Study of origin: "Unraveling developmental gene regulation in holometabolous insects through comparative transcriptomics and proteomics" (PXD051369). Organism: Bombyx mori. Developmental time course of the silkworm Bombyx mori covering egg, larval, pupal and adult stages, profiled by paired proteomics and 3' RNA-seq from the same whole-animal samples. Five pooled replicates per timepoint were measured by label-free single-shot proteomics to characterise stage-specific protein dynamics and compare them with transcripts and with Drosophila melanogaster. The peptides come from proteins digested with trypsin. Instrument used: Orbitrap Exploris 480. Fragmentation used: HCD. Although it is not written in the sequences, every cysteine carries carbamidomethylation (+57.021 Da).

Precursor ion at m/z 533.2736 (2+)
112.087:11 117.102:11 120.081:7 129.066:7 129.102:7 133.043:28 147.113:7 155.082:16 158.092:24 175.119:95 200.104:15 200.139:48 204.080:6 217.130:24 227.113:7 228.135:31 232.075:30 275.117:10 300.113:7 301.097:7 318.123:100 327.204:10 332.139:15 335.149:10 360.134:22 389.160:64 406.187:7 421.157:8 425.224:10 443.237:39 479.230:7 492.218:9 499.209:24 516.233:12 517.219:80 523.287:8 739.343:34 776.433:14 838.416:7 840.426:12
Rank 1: NLVPYCATK
Certainty: 95%
Could also be: n/a
PTMs: only the fixed ones | Elemental formula: C47H76N12O14S | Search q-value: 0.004 | Residues the ladder does not order: N1-L2, P4-Y5, C6-T8
Fragment ions:
* 147.113 = y(1)+
* 479.230 = y(4)+
* 739.343 = y(6)+
* 838.416 = y(7)+
* 228.135 = b(2)+
* 327.204 = b(3)+
* 129.102 = y(1)-H2O+
* 200.139 = a(2)+
* 133.043 = Imm-C(cam)